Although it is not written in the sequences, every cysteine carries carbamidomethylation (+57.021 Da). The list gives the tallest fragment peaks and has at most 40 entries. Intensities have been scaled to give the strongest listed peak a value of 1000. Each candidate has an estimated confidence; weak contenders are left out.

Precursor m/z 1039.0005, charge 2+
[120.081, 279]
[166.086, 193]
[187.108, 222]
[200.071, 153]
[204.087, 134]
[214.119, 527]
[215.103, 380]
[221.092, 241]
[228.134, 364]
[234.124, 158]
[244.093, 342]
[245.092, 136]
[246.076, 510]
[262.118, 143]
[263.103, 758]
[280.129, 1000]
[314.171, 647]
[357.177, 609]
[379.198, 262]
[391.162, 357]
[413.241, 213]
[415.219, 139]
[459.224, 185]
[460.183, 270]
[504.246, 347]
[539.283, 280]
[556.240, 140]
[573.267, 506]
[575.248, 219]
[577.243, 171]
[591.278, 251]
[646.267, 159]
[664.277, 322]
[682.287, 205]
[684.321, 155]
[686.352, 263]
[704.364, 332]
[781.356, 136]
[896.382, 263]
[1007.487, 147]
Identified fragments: 166.086 [y1 +F], 280.129 [y2 +N], 379.198 [y3 +V], 228.134 [b2 +IN], 357.177 [b3 +E], 504.246 [b4 +F], 591.278 [b5 +S], 704.364 [b6 +I], 262.118 [y2-H2O], 263.103 [y2-NH3], 573.267 [b5-H2O], 686.352 [b6-H2O], 1007.487 [b9-H2O], 187.108 [internal-VD-CO], 214.119 [internal-VN], 215.103 [internal-VD], 244.093 [internal-NE], 314.171 [internal-VVD], 391.162 [internal-NEF], 413.241 [internal-VVDV], 415.219 [internal-TVVD], 120.081 [imm(F)]
Candidate sequences:
- INEFSISSFCTVVDVVNF, probable
Modified residues: only the fixed ones; Calculated monoisotopic mass: 2075.9874 Da; Bond coverage: 8 of 17; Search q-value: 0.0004; Source protein: Fibromodulin (FMOD, Q06828); Species: Homo sapiens; Measured neutral mass: 2075.986 Da; Termini: one end was not made by the enzyme

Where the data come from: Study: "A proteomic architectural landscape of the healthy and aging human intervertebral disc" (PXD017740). The sample was obtained from Homo sapiens. Recorded for this sample: material: intervertebral disc; extract: 4M guanidine hydrochloride extract, tryptic peptides; fraction: high pH reversed-phase fraction 2. Proteolysis was carried out with trypsin. Acquisition details: instrument Orbitrap Fusion Lumos, fragmentation HCD.